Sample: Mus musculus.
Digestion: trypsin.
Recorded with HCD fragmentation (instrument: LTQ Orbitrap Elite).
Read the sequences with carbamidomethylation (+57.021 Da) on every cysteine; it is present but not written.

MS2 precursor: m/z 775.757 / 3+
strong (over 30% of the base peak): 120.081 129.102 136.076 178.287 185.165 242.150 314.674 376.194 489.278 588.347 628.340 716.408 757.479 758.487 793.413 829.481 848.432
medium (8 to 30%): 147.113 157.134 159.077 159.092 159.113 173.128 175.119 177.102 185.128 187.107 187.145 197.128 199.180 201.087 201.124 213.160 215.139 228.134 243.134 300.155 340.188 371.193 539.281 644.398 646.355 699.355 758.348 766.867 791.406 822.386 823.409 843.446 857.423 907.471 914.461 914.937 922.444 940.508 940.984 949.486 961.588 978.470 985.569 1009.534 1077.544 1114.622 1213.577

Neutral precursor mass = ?
In daltons, 2324.249, from (m/z − 1.00728) × 3.

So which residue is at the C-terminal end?
That is arginine (R).

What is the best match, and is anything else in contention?
ALGELSVPIEMAEGVLQVLSNR (99%)

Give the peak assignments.
157.134 is a2+, 175.119 is y1+, 185.128 is b2+, 242.150 is b3+, 300.155 is int(LGE), 340.188 is int(PIE), 371.193 is b4+, 376.194 is y3+, 489.278 is y4+, 588.347 is y5+, 716.408 is y6+, 829.481 is y7+, 985.569 is y9+, 1114.622 is y10+

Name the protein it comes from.
Cullin-9 (Cul9, Q80TT8), residues 536 to 557.